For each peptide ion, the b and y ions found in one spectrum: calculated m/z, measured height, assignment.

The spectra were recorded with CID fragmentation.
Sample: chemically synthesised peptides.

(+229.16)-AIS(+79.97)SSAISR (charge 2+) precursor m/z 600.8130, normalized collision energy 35
175.119 = 17 <y(1)>
262.151 = 24 <y(2)>
267.156 = 24 <y(5)^2>
301.207 = 17 <b(1)>
310.672 = 7 <y(6)^2>
375.235 = 21 <y(3)>
414.291 = 18 <b(2)>
446.272 = 26 <y(4)>
450.713 = 2 <y(8)^2>
533.304 = 19 <y(5)>
581.290 = 14 <b(3)>
620.336 = 100 <y(6)>
668.322 = 4 <b(4)>
755.354 = 5 <b(5)>
787.335 = 9 <y(7)>
826.391 = 14 <b(6)>
900.419 = 2 <y(8)>
939.475 = 18 <b(7)>
1026.507 = 23 <b(8)>

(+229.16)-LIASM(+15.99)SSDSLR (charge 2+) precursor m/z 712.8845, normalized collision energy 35
288.203 = 3 <y(2)>
343.254 = 38 <b(1)>
375.235 = 100 <y(3)>
456.338 = 41 <b(2)>
490.262 = 5 <y(4)>
527.375 = 25 <b(3)>
577.294 = 5 <y(5)>
614.407 = 12 <b(4)>
664.326 = 9 <y(6)>
761.443 = 7 <b(5)>
811.361 = 6 <y(7)>
848.475 = 4 <b(6)>
898.393 = 18 <y(8)>
935.507 = 5 <b(7)>
969.431 = 32 <y(9)>
1050.534 = 70 <b(8)>
1082.515 = 33 <y(10)>
1137.566 = 6 <b(9)>
1250.650 = 10 <b(10)>

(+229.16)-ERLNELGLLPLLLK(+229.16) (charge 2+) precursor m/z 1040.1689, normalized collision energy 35
359.213 = 3 <b(1)>
376.276 = 32 <y(1)>
489.360 = 26 <y(2)>
515.314 = 4 <b(2)>
521.298 = 4 <b(7)^2>
577.840 = 9 <b(8)^2>
602.444 = 21 <y(3)>
628.398 = 2 <b(3)>
634.382 = 18 <b(9)^2>
682.909 = 13 <b(10)^2>
715.528 = 5 <y(4)>
726.474 = 3 <y(11)^2>
739.451 = 23 <b(11)^2>
742.441 = 10 <b(4)>
795.993 = 20 <b(12)^2>
812.581 = 100 <y(5)>
852.535 = 18 <b(13)^2>
861.066 = 44 <y(13)^2>
871.484 = 28 <b(5)>
925.665 = 27 <y(6)>
984.568 = 11 <b(6)>
1041.589 = 2 <b(7)>
1095.770 = 15 <y(8)>
1154.673 = 25 <b(8)>
1208.854 = 26 <y(9)>
1267.757 = 71 <b(9)>
1337.897 = 3 <y(10)>
1364.810 = 2 <b(10)>
1451.940 = 4 <y(11)>
1477.894 = 13 <b(11)>
1565.024 = 6 <y(12)>
1590.978 = 19 <b(12)>
1704.062 = 24 <b(13)>
1721.125 = 4 <y(13)>

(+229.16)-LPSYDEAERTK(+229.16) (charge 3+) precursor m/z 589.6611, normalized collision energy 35
317.216 = 10 <y(3)^2>
343.254 = 17 <b(1)>
376.276 = 6 <y(1)>
417.256 = 18 <y(5)^2>
477.323 = 12 <y(2)>
481.777 = 80 <y(6)^2>
527.339 = 3 <b(3)>
539.291 = 2 <y(7)^2>
620.822 = 2 <y(8)^2>
633.424 = 2 <y(3)>
645.830 = 5 <b(9)^2>
664.338 = 3 <y(9)^2>
690.402 = 5 <b(4)>
696.354 = 1 <b(10)^2>
712.865 = 100 <y(10)^2>
805.429 = 78 <b(5)>
934.472 = 8 <b(6)>
1005.509 = 2 <b(7)>
1134.552 = 3 <b(8)>

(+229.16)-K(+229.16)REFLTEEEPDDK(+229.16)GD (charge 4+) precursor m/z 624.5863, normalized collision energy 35
438.219 = 37 <y(6)^2>
497.957 = 10 <b(8)^3>
502.740 = 1 <y(7)^2>
540.971 = 86 <b(9)^3>
548.324 = 6 <y(3)>
567.262 = 2 <y(8)^2>
573.322 = 15 <b(10)^3>
587.428 = 6 <b(1)>
611.665 = 6 <b(11)^3>
650.007 = 6 <b(12)^3>
663.351 = 7 <y(4)>
682.307 = 5 <y(10)^2>
746.432 = 12 <b(8)^2>
769.093 = 9 <b(13)^3>
778.378 = 6 <y(5)>
788.100 = 2 <b(14)^3>
810.953 = 100 <b(9)^2>
812.383 = 31 <y(12)^2>
859.480 = 2 <b(10)^2>
875.431 = 14 <y(6)>
876.904 = 7 <y(13)^2>
916.993 = 2 <b(11)^2>

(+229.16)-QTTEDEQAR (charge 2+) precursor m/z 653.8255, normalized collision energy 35
358.229 = 19 <b(1)>
374.215 = 16 <y(3)>
459.276 = 3 <b(2)>
503.257 = 92 <y(4)>
560.324 = 7 <b(3)>
618.284 = 23 <y(5)>
689.367 = 18 <b(4)>
747.327 = 2 <y(6)>
804.394 = 100 <b(5)>
848.374 = 9 <y(7)>
933.436 = 31 <b(6)>
949.422 = 22 <y(8)>
1061.495 = 9 <b(7)>
1132.532 = 19 <b(8)>

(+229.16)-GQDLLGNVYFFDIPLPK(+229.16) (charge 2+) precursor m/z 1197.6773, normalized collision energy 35
376.276 = 5 <y(1)>
415.250 = 1 <b(2)>
473.328 = 100 <y(2)>
530.277 = 30 <b(3)>
586.413 = 5 <y(3)>
643.361 = 12 <b(4)>
683.465 = 84 <y(4)>
684.892 = 15 <y(9)^2>
756.445 = 19 <b(5)>
796.549 = 61 <y(5)>
813.467 = 8 <b(6)>
911.576 = 12 <y(6)>
927.510 = 22 <b(7)>
1026.578 = 38 <b(8)>
1058.645 = 13 <y(7)>
1205.713 = 4 <y(8)>
1336.710 = 23 <b(10)>
1368.776 = 19 <y(9)>
1467.845 = 6 <y(10)>
1483.778 = 15 <b(11)>
1581.888 = 11 <y(11)>
1598.805 = 100 <b(12)>
1638.909 = 14 <y(12)>
1711.889 = 82 <b(13)>
1751.993 = 5 <y(13)>
1808.942 = 3 <b(14)>
1865.077 = 11 <y(14)>
1922.026 = 39 <b(15)>

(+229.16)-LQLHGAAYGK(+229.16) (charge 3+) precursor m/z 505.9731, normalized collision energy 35
298.684 = 2 <y(3)^2>
361.232 = 33 <b(4)^2>
376.276 = 11 <y(1)>
389.742 = 69 <b(5)^2>
425.261 = 81 <b(6)^2>
433.297 = 64 <y(2)>
460.779 = 100 <b(7)^2>
466.761 = 8 <y(7)^2>
471.313 = 7 <b(2)>
523.303 = 1 <y(8)^2>
542.311 = 20 <b(8)^2>
570.822 = 9 <b(9)^2>
584.397 = 26 <b(3)>
596.361 = 64 <y(3)>
667.398 = 40 <y(4)>
721.456 = 8 <b(4)>
738.435 = 12 <y(5)>
795.456 = 28 <y(6)>

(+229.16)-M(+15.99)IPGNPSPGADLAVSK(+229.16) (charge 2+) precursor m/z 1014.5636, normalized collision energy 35
376.276 = 7 <y(1)>
377.206 = 16 <b(1)>
463.308 = 15 <y(2)>
490.290 = 26 <b(2)>
543.821 = 2 <y(9)^2>
562.376 = 9 <y(3)>
633.413 = 9 <y(4)>
635.864 = 2 <y(11)^2>
644.364 = 2 <b(4)>
692.885 = 6 <y(12)^2>
746.497 = 39 <y(5)>
758.407 = 31 <b(5)>
769.922 = 16 <y(14)^2>
855.460 = 1 <b(6)>
861.524 = 8 <y(6)>
932.561 = 4 <y(7)>
942.492 = 17 <b(7)>
989.583 = 3 <y(8)>
1086.636 = 44 <y(9)>
1167.603 = 3 <b(10)>
1173.668 = 5 <y(10)>
1270.720 = 73 <y(11)>
1282.630 = 19 <b(11)>
1384.763 = 5 <y(12)>
1395.714 = 3 <b(12)>
1441.785 = 5 <y(13)>
1466.751 = 5 <b(13)>
1538.838 = 100 <y(14)>
1565.819 = 10 <b(14)>
1651.922 = 7 <y(15)>
1652.852 = 5 <b(15)>

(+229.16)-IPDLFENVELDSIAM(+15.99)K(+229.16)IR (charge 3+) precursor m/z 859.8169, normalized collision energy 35
343.254 = 22 <b(1)>
532.328 = 22 <y(7)^2>
555.334 = 19 <b(3)>
668.418 = 4 <b(4)>
815.486 = 4 <b(5)>
817.461 = 7 <y(12)^2>
944.529 = 7 <b(6)>
1012.058 = 33 <y(15)^2>
1063.650 = 4 <y(7)>
1118.098 = 100 <y(17)^2>
1178.677 = 11 <y(8)>
1202.166 = 7 <b(17)^2>
1286.683 = 4 <b(9)>
1514.794 = 11 <b(11)>

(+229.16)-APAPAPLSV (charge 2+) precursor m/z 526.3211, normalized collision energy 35
205.118 = 8 <y(2)>
301.207 = 2 <b(1)>
398.260 = 1 <b(2)>
415.255 = 80 <y(4)>
469.297 = 19 <b(3)>
583.345 = 14 <y(6)>
637.387 = 100 <b(5)>
751.435 = 2 <y(8)>
847.524 = 20 <b(7)>